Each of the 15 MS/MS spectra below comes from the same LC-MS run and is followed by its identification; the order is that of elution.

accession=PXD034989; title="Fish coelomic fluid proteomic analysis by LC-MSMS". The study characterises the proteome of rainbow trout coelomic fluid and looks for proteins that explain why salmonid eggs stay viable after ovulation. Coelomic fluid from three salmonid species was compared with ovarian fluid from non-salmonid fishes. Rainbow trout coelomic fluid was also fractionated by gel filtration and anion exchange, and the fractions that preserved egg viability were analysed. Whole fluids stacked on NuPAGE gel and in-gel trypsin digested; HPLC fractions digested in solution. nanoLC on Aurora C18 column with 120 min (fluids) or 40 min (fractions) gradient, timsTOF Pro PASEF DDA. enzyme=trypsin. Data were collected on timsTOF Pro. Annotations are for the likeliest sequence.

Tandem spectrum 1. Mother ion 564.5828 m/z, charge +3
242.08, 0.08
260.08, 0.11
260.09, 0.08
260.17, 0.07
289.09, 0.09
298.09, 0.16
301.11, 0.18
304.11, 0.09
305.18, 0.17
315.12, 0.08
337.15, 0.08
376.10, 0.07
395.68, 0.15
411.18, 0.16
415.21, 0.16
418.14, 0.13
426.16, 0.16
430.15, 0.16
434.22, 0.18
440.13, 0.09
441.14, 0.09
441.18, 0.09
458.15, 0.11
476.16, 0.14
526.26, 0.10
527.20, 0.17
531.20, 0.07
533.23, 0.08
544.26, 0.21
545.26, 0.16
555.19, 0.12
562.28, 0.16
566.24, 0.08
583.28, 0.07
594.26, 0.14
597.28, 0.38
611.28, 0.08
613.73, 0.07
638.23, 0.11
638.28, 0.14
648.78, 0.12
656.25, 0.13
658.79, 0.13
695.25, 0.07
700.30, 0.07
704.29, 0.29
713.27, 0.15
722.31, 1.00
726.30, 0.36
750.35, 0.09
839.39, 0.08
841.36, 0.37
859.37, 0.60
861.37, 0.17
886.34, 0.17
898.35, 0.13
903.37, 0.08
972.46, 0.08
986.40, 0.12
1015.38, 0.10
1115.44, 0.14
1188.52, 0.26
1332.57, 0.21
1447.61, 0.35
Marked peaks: 305.18 [y3 +TGK], 434.22 [y4 +E], 562.28 [y5 +Q], 722.31 [y6 +C(cam)], 859.37 [y7 +H], 972.46 [y8 +I], 1188.52 [y10 +SE], 638.28 [y11++ +S], 1332.57 [y12 +G], 1447.61 [y13 +D], 544.26 [y5-H2O], 545.26 [y5-NH3], 841.36 [y7-H2O], 242.08 [DGS-H2O internal], 260.09 [DGS internal], 304.11 [SSE internal], 411.18 [IHC(cam) internal], 418.14 [C(cam)QE internal], 426.16 [HC(cam)Q internal], 555.19 [HC(cam)QE internal]
Matches:
1) MIDGSSEIHC(cam)QETGK 99%
Error: -1.5 ppm
Backbone bonds with an ion: 10 of 14

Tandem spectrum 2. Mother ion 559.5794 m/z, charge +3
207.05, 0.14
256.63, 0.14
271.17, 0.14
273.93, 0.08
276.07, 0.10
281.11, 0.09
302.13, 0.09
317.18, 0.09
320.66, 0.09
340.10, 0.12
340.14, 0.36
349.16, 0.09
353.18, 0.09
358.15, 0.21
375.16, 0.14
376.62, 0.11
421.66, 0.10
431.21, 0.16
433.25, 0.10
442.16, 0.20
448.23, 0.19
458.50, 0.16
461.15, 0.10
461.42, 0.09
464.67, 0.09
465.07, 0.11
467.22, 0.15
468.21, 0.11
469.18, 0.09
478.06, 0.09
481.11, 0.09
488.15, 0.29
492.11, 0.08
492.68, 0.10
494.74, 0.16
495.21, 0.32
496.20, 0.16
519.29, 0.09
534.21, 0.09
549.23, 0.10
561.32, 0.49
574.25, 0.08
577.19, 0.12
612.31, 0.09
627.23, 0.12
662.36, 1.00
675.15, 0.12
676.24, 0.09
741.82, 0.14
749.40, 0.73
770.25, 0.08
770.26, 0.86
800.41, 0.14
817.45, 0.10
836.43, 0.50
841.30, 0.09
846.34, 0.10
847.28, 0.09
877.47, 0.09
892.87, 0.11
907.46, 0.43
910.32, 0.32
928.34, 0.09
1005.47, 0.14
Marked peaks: 448.23 [y3 +C(cam)LR], 561.32 [y4 +L], 662.36 [y5 +T], 749.40 [y6 +S], 836.43 [y7 +S], 907.46 [y8 +A], 741.82 [y12++], 358.15 [b3 +HGY], 495.21 [b4 +H], 770.26 [b6 +C(cam)D], 841.30 [b7 +A], 928.34 [b8 +S], 464.67 [b8++], 271.17 [y2-NH3], 431.21 [y3-NH3], 1005.47 [y9-NH3], 340.14 [b3-H2O], 910.32 [b8-H2O], 467.22 [a4], 276.07 [C(cam)D internal]
Matches:
1) HGYHC(cam)DASSTLC(cam)LR 99%
Error: -1.9 ppm
Backbone bonds with an ion: 9 of 13

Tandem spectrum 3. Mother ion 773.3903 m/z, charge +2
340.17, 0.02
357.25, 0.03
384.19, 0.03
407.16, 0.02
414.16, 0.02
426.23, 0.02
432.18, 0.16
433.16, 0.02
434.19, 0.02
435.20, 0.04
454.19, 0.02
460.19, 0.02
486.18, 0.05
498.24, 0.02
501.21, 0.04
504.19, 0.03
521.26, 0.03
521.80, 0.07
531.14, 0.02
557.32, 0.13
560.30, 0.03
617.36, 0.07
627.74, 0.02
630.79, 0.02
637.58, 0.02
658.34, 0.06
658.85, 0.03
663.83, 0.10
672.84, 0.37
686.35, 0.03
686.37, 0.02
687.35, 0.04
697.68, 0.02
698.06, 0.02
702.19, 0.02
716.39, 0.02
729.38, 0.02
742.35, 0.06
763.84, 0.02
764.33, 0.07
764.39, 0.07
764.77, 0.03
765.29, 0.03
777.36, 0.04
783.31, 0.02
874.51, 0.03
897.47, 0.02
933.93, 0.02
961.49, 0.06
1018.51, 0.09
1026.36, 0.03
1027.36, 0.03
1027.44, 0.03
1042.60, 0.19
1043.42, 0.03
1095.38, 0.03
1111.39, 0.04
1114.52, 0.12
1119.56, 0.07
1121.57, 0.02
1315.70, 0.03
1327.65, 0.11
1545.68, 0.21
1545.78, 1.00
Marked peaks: 357.25 [y3 +PLK], 617.36 [y5 +PY], 874.51 [y7 +EK], 1042.60 [y9 +PA], 521.80 [y9++], 557.32 [y10++ +A], 1315.70 [y12 +SD], 658.34 [y12++], 433.16 [b4], 504.19 [b5 +A], 486.18 [b5-H2O], 783.31 [b8-H2O], 764.39 [precursor-H2O++], 1545.78 [precursor]
Matches:
1) TESDAPAEKPYPLK 90%
Error: -4.0 ppm
Backbone bonds with an ion: 6 of 13

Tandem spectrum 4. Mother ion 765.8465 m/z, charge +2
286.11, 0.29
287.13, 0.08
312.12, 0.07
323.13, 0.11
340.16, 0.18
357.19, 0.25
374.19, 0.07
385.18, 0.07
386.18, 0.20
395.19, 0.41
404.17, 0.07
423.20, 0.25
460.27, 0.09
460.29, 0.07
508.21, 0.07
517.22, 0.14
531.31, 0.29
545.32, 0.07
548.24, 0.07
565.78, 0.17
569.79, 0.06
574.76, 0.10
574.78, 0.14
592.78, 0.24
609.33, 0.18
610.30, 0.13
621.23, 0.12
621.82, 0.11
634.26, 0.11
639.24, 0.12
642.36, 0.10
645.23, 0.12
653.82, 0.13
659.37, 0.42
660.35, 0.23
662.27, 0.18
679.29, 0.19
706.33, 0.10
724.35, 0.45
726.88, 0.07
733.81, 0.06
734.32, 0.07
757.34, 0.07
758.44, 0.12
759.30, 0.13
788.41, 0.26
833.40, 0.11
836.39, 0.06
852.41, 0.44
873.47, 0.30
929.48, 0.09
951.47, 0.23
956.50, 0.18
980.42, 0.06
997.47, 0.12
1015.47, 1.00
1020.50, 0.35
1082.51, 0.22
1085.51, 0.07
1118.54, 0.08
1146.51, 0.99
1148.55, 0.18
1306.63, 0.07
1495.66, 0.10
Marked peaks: 395.19 [y3 +M(ox)TK], 609.33 [y5 +TI], 724.35 [y6 +D], 852.41 [y7 +Q], 1015.47 [y8 +Y], 1146.51 [y9 +M], 286.11 [b3 +GNN], 385.18 [b4 +V], 679.29 [b6 +MY], 545.32 [y5-CH4SO], 660.35 [y6-CH4SO], 706.33 [y6-H2O], 788.41 [y7-CH4SO], 951.47 [y8-CH4SO], 997.47 [y8-H2O], 1082.51 [y9-CH4SO], 662.27 [b6-NH3], 357.19 [a4], 757.34 [precursor-NH3++]
Matches:
1) GNNVMYQDTIM(ox)TK 99%
Error: -4.5 ppm
Backbone bonds with an ion: 7 of 12

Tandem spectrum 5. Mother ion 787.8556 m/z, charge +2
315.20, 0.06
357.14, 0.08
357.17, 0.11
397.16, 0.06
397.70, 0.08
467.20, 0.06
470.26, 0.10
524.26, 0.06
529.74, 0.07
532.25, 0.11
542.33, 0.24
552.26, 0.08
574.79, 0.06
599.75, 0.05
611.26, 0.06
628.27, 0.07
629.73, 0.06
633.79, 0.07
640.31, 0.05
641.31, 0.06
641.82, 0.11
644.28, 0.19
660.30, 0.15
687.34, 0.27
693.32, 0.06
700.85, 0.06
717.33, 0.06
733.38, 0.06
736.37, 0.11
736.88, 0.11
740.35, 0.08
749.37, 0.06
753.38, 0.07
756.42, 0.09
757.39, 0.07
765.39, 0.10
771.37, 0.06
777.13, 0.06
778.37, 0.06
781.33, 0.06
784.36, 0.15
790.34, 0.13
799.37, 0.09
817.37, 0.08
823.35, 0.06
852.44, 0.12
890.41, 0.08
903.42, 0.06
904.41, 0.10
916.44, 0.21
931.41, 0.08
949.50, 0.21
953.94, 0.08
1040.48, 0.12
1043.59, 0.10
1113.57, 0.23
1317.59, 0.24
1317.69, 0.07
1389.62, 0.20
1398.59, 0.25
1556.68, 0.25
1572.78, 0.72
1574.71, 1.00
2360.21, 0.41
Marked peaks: 790.34 [y7], 903.42 [y8 +L], 1040.48 [y9 +H], 1317.59 [y11 +NY], 1574.71 [precursor]
Matches:
1) WANYHLEEAGC(cam)PK 90%
Error: -1.1 ppm
Backbone bonds with an ion: 4 of 12

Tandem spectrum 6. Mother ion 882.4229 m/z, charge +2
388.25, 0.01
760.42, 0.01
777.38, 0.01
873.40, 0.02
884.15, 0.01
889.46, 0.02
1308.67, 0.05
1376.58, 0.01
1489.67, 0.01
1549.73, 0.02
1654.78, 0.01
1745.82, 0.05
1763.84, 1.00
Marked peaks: 388.25 [y3 +IQK], 760.42 [y7], 889.46 [y8 +E], 1308.67 [y12], 1376.58 [b13], 1489.67 [b14 +I], 873.40 [precursor-H2O++], 1763.84 [precursor]
Matches:
1) (pyro)-QTQDGSFKEDSAVIQK 90%
Error: -3.5 ppm
Backbone bonds with an ion: 5 of 15

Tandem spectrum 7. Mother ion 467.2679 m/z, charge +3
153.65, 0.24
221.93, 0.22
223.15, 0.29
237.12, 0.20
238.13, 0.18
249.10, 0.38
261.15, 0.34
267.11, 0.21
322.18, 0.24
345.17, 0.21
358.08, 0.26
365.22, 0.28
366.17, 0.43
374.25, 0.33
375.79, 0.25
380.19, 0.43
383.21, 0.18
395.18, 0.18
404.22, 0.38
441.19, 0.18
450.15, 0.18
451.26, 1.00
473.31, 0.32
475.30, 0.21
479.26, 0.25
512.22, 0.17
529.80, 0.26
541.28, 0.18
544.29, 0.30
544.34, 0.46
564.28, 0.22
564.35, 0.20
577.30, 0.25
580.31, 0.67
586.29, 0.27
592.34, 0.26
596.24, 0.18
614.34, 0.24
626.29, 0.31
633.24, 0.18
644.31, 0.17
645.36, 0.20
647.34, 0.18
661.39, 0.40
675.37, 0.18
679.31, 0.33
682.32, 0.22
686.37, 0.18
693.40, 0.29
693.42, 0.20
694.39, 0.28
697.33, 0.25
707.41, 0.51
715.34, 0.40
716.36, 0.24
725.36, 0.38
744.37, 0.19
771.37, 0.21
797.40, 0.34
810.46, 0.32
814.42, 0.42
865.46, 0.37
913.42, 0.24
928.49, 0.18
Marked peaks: 261.15 [y2 +NK], 374.25 [y3 +L], 473.31 [y4 +V], 544.34 [y5 +A], 707.41 [y6 +Y], 529.80 [y9++ +HLT], 479.26 [b4], 592.34 [b5 +L], 693.40 [b6 +T], 675.37 [b6-H2O], 451.26 [a4], 564.35 [a5]
Matches:
1) LVEHLTYAVLNK 99%
Error: -3.7 ppm
Backbone bonds with an ion: 8 of 11

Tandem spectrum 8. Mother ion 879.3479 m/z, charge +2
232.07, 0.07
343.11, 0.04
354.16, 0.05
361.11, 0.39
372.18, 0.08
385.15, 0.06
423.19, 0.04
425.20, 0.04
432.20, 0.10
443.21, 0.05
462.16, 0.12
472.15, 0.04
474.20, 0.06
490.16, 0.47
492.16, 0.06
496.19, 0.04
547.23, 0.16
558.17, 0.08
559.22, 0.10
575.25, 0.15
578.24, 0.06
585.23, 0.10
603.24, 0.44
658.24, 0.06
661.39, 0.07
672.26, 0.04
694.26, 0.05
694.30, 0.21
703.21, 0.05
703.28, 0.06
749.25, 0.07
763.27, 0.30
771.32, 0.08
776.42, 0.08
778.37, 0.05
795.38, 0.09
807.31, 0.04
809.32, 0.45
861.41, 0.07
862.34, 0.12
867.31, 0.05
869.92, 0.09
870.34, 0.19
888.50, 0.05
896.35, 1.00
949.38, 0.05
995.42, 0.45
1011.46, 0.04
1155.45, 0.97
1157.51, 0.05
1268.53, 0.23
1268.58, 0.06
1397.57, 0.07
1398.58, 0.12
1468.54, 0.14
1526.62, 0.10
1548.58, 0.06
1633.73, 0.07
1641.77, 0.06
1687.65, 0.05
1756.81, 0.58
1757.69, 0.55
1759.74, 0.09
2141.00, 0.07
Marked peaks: 432.20 [y3 +C(cam)PR], 547.23 [y4 +D], 694.30 [y5 +F], 809.32 [y6 +D], 896.35 [y7 +S], 995.42 [y8 +V], 1155.45 [y9 +C(cam)], 1268.53 [y10 +L], 1397.57 [y11 +E], 1526.62 [y12 +E], 232.07 [b2 +C(cam)A], 361.11 [b3 +E], 490.16 [b4 +E], 603.24 [b5 +L], 763.27 [b6 +C(cam)], 862.34 [b7 +V], 949.38 [b8 +S], 343.11 [b3-H2O], 472.15 [b4-H2O], 585.23 [b5-H2O], 462.16 [a4], 575.25 [a5], 870.34 [precursor-H2O++], 1757.69 [precursor], 443.21 [AEEL internal]
Matches:
1) C(cam)AEELC(cam)VSDFDC(cam)PR 99%
Error: -2.4 ppm
Backbone bonds with an ion: 10 of 13

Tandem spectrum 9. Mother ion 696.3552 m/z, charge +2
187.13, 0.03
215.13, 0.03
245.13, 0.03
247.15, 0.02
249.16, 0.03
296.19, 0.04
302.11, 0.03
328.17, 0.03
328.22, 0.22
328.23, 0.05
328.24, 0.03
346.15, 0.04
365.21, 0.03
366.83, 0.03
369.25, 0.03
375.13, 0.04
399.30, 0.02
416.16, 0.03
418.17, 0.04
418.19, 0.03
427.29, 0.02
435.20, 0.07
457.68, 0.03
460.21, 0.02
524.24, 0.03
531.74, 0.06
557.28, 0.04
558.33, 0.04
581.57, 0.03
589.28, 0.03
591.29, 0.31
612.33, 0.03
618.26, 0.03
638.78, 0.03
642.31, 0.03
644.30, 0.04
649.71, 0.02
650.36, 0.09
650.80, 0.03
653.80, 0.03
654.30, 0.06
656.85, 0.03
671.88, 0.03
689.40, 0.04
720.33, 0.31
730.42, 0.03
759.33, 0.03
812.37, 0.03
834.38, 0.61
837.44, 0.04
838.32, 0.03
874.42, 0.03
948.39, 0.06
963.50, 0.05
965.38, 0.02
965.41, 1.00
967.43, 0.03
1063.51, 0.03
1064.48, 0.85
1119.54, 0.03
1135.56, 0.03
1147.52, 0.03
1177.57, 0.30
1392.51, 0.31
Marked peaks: 435.20 [y3 +EMR], 591.29 [y5 +GV], 720.33 [y6 +E], 834.38 [y7 +N], 965.41 [y8 +M], 1064.48 [y9 +V], 1177.57 [y10 +L], 589.28 [y10++], 328.22 [b3 +TLL], 427.29 [b4 +V], 558.33 [b5 +M], 418.17 [y3-NH3], 948.39 [y8-NH3], 399.30 [a4], 375.13 [MNE internal]
Matches:
1) TLLVMNEGVEMR 99%
Error: +0.7 ppm
Backbone bonds with an ion: 7 of 11

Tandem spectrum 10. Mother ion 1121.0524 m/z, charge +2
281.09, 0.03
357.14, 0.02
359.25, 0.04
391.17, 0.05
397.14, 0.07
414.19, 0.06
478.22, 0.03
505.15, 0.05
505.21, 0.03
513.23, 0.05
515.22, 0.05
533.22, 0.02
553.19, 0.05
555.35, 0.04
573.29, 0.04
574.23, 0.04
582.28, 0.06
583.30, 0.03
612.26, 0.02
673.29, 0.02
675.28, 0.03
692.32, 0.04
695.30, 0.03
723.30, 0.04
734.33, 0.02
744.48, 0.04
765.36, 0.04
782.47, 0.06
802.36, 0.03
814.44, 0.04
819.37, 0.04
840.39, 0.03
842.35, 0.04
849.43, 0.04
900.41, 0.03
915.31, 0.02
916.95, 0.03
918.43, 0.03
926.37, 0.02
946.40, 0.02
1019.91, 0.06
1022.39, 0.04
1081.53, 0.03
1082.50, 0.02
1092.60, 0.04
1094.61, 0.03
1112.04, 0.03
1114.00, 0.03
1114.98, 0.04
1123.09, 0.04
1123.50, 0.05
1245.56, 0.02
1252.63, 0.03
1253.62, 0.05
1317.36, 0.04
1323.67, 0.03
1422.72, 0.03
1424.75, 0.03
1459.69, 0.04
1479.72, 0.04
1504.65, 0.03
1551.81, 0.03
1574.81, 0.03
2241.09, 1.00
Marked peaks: 555.35 [y5], 782.47 [y7 +NI], 1092.60 [y9 +FY], 1252.63 [y10 +C(cam)], 1323.67 [y11 +A], 1422.72 [y12 +V], 505.21 [b5], 819.37 [b8 +SVQ], 918.43 [b9 +V], 574.23 [b6-H2O], 673.29 [b7-H2O], 1112.04 [precursor-H2O++], 2241.09 [precursor]
Matches:
1) GSTC(cam)VSVQVAC(cam)FYNIPTPIK 90%
Error: -3.0 ppm
Backbone bonds with an ion: 7 of 19

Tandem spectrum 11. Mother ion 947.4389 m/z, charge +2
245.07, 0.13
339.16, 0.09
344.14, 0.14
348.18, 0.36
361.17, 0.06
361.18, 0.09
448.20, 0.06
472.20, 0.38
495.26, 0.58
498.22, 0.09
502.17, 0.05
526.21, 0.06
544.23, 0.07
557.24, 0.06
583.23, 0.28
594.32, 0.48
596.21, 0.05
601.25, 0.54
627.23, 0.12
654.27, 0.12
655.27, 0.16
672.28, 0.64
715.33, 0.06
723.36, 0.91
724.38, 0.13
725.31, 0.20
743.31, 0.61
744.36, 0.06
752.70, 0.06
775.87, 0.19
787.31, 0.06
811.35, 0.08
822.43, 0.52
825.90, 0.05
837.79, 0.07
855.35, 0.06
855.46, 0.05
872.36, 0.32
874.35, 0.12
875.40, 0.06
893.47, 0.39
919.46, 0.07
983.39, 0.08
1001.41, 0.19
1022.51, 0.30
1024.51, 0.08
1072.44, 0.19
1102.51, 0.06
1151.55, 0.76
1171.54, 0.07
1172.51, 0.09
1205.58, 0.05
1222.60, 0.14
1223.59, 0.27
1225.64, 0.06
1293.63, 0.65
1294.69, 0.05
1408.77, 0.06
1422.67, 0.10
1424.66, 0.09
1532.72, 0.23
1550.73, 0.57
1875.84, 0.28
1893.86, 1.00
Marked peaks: 348.18 [y3 +NSK], 495.26 [y4 +F], 594.32 [y5 +V], 723.36 [y6 +E], 822.43 [y7 +V], 893.47 [y8 +A], 1022.51 [y9 +E], 1151.55 [y10 +E], 1222.60 [y11 +A], 1293.63 [y12 +A], 1422.67 [y13 +E], 1550.73 [y14 +Q], 775.87 [y14++], 245.07 [b2 +ED], 344.14 [b3 +V], 472.20 [b4 +Q], 601.25 [b5 +E], 672.28 [b6 +A], 743.31 [b7 +A], 872.36 [b8 +E], 1001.41 [b9 +E], 1072.44 [b10 +A], 1532.72 [y14-H2O], 583.23 [b5-H2O], 654.27 [b6-H2O], 725.31 [b7-H2O], 983.39 [b9-H2O], 1893.86 [precursor]
Matches:
1) EDVQEAAEEAVEVFNSK 98%
Error: -0.4 ppm
Backbone bonds with an ion: 13 of 16

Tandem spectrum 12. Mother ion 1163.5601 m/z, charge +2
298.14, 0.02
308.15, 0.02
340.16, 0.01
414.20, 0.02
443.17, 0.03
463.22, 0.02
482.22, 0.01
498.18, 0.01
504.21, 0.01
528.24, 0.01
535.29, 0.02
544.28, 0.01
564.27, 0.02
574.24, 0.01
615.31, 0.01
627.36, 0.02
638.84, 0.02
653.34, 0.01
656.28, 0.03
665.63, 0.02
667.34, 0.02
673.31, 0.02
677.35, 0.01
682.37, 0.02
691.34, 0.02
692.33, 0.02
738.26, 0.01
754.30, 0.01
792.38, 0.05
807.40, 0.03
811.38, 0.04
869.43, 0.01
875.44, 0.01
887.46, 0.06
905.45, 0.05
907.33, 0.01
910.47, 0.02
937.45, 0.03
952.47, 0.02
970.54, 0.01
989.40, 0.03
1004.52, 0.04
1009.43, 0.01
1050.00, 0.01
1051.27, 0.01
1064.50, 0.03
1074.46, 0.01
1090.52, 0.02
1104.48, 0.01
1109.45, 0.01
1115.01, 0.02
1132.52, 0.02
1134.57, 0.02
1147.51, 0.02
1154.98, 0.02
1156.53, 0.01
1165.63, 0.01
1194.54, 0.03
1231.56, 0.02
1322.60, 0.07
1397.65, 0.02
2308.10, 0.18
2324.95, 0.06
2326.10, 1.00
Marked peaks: 807.40 [y7], 1064.50 [y9 +QE], 1322.60 [y11 +EE], 691.34 [b6], 792.38 [b7 +T], 905.45 [b8 +I], 1004.52 [b9 +V], 298.14 [b3-H2O], 544.28 [b5-H2O], 673.31 [b6-H2O], 887.46 [b8-H2O], 2326.10 [precursor]
Matches:
1) VESVFETIVEEQEEESTLTK 90%
Error: -2.4 ppm
Backbone bonds with an ion: 6 of 19

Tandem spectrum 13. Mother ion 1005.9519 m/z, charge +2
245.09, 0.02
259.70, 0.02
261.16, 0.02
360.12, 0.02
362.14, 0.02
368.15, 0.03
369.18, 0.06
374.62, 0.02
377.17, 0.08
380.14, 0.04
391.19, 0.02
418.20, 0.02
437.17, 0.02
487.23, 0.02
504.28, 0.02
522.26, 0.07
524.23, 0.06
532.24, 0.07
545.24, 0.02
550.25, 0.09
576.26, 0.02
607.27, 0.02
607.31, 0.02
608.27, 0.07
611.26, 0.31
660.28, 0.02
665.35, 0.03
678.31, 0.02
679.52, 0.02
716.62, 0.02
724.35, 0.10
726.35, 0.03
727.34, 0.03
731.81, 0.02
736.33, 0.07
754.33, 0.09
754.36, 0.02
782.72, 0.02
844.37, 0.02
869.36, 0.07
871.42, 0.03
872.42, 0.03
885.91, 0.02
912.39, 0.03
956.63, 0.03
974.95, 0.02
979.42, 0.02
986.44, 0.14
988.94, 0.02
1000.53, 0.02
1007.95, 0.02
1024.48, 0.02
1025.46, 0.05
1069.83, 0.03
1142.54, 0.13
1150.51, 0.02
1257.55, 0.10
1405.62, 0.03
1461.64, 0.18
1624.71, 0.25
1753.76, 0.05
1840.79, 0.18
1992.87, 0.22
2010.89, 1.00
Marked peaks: 377.17 [y3 +DDK], 524.23 [y4 +F], 611.26 [y5 +S], 724.35 [y6 +L], 871.42 [y7 +F], 986.44 [y8 +D], 1142.54 [y10 +GV], 1257.55 [y11 +D], 1461.64 [y13 +GF], 1624.71 [y14 +Y], 1753.76 [y15 +E], 1840.79 [y16 +S], 550.25 [b5], 607.27 [b6 +G], 754.33 [b7 +F], 869.36 [b8 +D], 1025.46 [b10 +GV], 912.39 [y16-NH3++], 369.18 [b4-H2O], 532.24 [b5-H2O], 736.33 [b7-H2O], 522.26 [a5], 2010.89 [precursor], 261.16 [FL internal], 362.14 [SEY-H2O internal], 380.14 [SEY internal], 437.17 [SEYG internal], 872.42 [y7 isotope]
Matches:
1) GISEYGFDGVDFLSFDDK 99%
Error: -0.1 ppm
Backbone bonds with an ion: 13 of 17

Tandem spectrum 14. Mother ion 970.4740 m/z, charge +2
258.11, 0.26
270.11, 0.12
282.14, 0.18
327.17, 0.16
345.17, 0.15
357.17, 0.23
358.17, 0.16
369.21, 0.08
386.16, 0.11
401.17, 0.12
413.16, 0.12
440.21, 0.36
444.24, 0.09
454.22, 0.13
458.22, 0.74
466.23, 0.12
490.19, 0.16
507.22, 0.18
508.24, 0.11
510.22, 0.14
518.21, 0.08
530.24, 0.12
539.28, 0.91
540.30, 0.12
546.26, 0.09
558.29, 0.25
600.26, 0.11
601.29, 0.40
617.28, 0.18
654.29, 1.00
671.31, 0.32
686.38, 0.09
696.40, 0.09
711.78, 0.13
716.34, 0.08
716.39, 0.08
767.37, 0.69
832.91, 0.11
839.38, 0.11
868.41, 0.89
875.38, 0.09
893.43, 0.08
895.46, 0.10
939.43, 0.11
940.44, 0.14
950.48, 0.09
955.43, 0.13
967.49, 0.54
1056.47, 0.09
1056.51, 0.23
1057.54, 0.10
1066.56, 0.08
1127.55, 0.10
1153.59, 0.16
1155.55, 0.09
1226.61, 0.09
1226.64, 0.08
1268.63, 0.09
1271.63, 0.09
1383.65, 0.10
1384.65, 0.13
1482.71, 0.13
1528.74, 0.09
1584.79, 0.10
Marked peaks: 507.22 [y4], 654.29 [y5 +F], 767.37 [y6 +I], 868.41 [y7 +T], 967.49 [y8 +V], 1066.56 [y9 +V], 1153.59 [y10 +S], 1268.63 [y11 +D], 1383.65 [y12 +D], 1482.71 [y13 +V], 258.11 [b3 +(ac)-ASG], 357.17 [b4 +V], 458.22 [b5 +T], 490.19 [y4-NH3], 950.48 [y8-NH3], 832.91 [y15-H2O++], 440.21 [b5-H2O], 539.28 [b6-H2O], 955.43 [b10-H2O], 1155.55 [b12-H2O], 345.17 [SGVT internal], 1384.65 [y12 isotope]
Matches:
1) (ac)-ASGVTVDDSVVTIFNDMK 99%
Error: +4.6 ppm
Backbone bonds with an ion: 12 of 17

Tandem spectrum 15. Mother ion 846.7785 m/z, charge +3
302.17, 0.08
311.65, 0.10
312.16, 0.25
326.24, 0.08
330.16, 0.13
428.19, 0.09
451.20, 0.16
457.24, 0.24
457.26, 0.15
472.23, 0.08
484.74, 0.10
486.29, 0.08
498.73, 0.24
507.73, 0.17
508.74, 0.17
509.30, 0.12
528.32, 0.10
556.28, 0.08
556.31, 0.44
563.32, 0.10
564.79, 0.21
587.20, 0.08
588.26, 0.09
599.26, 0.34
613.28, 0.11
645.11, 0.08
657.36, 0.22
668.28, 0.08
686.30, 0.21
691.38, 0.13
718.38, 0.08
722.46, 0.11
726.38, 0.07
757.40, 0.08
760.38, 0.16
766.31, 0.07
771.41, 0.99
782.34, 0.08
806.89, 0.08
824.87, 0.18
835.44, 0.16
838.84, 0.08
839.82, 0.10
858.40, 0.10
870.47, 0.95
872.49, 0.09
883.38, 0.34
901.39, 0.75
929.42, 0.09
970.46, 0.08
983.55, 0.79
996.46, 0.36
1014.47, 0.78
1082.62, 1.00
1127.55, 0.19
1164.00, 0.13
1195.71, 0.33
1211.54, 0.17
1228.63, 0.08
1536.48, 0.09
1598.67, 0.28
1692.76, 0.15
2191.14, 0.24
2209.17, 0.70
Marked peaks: 457.24 [y3 +YFK], 556.31 [y4 +V], 657.36 [y5 +T], 771.41 [y6 +N], 870.47 [y7 +V], 983.55 [y8 +L], 1082.62 [y9 +V], 1195.71 [y10 +L], 2209.17 [y20], 330.16 [b3 +DTL], 613.28 [b6 +PEG], 2191.14 [y20-H2O], 312.16 [b3-H2O], 302.17 [a3], 599.26 [PEGSID internal]
Matches:
1) DTLPEGSIDSNTILVLVNTVYFK 90%
Error: -5.0 ppm
Backbone bonds with an ion: 10 of 22